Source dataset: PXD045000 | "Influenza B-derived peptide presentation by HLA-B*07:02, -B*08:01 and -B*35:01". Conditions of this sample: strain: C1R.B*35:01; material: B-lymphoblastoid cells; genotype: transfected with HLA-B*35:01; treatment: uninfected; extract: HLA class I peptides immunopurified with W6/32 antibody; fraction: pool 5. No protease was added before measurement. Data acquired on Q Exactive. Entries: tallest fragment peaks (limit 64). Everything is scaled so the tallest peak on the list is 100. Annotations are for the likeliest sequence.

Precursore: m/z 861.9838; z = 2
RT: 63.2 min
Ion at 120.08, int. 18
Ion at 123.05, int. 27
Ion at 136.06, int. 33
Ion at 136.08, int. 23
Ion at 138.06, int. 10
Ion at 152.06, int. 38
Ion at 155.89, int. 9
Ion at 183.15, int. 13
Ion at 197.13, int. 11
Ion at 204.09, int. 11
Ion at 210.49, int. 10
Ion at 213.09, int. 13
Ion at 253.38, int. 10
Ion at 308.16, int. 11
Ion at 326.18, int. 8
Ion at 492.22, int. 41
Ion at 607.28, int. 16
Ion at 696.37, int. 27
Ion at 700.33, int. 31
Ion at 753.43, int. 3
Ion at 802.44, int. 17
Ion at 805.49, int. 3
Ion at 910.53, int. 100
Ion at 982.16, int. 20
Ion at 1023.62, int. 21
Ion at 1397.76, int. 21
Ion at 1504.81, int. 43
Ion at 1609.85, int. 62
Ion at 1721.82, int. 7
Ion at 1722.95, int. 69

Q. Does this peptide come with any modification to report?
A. Yes - oxidation on M7.

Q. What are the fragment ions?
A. {"183.15": "a(2)", "197.13": "internal PV", "213.09": "internal PD", "308.16": "b(3)-H2O", "326.18": "b(3)", "700.33": "b(7)", "802.44": "b(15)^2+", "910.53": "y(8)", "1023.62": "y(9)", "1397.76": "y(13)", "1504.81": "b(14)", "1609.85": "y(15)"}

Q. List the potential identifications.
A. IPDGGLM[Oxidation]LPLREPVVT - 0.90

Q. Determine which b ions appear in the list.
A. b3, b7, b14 and b15.

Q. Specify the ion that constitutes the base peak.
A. It is y(8) at m/z 910.53: the last 8 residues (PLREPVVT), charge 1+.

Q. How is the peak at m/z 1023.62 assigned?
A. The peak at m/z 1023.62 belongs to y(9), i.e. the last 9 residues (LPLREPVVT), charge 1+.

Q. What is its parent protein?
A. Coronin-1A (CORO1A, P31146), residues 111 to 126.